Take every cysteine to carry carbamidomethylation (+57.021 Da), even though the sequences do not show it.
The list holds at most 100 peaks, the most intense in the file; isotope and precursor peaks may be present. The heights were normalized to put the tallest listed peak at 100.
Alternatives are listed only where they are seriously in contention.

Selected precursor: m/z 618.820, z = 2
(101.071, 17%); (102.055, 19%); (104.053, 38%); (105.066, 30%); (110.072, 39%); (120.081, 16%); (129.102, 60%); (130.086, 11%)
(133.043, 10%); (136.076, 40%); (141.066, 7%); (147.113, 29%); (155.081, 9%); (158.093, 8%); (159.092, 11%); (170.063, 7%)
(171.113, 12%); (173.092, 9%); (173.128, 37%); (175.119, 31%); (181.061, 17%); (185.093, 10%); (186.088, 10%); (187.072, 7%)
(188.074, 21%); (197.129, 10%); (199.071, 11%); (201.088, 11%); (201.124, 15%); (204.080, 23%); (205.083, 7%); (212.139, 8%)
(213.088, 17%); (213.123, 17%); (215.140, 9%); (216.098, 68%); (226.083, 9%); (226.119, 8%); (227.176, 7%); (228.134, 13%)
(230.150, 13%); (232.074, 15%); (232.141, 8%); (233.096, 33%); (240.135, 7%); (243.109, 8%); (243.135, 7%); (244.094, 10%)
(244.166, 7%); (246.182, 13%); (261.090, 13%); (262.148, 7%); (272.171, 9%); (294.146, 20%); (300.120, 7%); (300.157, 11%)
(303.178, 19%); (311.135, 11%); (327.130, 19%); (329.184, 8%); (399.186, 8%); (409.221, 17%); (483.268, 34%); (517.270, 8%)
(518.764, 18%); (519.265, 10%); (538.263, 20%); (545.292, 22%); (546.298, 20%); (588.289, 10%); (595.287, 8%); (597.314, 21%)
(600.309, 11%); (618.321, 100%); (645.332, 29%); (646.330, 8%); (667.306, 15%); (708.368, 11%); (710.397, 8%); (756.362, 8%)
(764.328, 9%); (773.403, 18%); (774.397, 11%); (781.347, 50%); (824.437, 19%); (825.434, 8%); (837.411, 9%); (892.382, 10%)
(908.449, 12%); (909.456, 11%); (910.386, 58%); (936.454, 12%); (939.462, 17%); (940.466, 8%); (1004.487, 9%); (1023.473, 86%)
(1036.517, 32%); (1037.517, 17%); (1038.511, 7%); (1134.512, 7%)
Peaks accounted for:
175.119 y1 +R
272.171 y2 +P
483.268 y4 +PN
597.314 y5 +N
710.397 y6 +L
824.437 y7 +N
939.462 y8 +D
1036.517 y9 +P
518.764 y9^2
201.124 b2 +TV
158.093 y1-NH3
173.128 a2
519.265 y9^2 M+1
825.434 y7 M+1
940.466 y8 M+1
1037.517 y9 M+1
Interpretation: TVPDNLNPNPR (0.99)
Modified residues: none; Calculated monoisotopic mass: 1235.6258 Da; Backbone bonds with an ion: 8 of 10; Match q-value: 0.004; Protein match: Sema domain-containing protein (DPMN_105722, A0A9D4K3P0); Residues: 223-233; Observed mass: 1235.625 Da; Peptide ends: one end was not made by the enzyme; Residues whose order the peaks leave open: T1-V2, P8-N9

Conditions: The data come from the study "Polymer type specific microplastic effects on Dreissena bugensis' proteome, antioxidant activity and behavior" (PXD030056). Sample origin: Dreissena rostriformis bugensis. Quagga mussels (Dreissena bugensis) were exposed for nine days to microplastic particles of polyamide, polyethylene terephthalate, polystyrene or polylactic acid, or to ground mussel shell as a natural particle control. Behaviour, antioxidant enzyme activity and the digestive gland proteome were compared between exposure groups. The peptides result from digestion with trypsin. Instrument = Q Exactive HF-X.